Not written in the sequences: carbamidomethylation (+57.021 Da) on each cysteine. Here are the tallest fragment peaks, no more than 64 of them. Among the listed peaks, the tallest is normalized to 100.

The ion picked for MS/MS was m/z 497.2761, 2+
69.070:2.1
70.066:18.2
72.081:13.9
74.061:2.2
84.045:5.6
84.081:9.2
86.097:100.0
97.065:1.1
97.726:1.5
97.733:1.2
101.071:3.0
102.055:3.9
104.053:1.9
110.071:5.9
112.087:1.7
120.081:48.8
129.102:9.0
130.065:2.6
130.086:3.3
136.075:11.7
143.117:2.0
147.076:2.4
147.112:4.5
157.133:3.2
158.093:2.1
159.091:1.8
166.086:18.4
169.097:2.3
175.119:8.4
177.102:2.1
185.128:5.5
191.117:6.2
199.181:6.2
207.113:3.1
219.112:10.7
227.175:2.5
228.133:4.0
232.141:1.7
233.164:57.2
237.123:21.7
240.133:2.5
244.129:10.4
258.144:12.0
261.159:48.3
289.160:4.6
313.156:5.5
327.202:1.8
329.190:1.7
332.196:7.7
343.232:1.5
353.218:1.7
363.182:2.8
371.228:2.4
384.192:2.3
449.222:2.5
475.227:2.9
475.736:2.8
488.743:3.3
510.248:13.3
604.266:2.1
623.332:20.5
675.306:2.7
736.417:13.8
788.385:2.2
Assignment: SGIILFMGR
Match probability: 90%
Modified residues: none; Monoisotopic mass: 992.5477 Da; Precursor mass error: -10.1 ppm; Explained intensity: 41%; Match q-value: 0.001; From protein: Neuroserpin (Serpini1, O35684); Position in protein: 385-393; Neutral mass: 992.538 Da; Stretches of unproven order: S1-I3
Labelled peaks: 86.097 = imm(L/I), 120.081 = imm(F), 623.332 = y5, 736.417 = y6, 510.248 = y4, 258.144 = b3, 175.119 = y1, 363.182 = y3, 240.133 = b3-H2O, 449.222 = LFMG internal, 371.228 = b4, 158.093 = y1-NH3, 104.053 = imm(M), 232.141 = y2, 112.087 = imm(R-NH3), 353.218 = b4-H2O, 343.232 = a4

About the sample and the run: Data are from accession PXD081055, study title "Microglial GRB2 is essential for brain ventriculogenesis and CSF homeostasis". The sample comes from Mus musculus. Conditions of this sample: material: whole brain; genotype: microglia-specific Grb2 knockout (Cx3cr1-Cre Grb2 fl/fl); health: hydrocephalus. Peptides were generated by digestion with trypsin. These are HCD spectra acquired on Q Exactive Plus.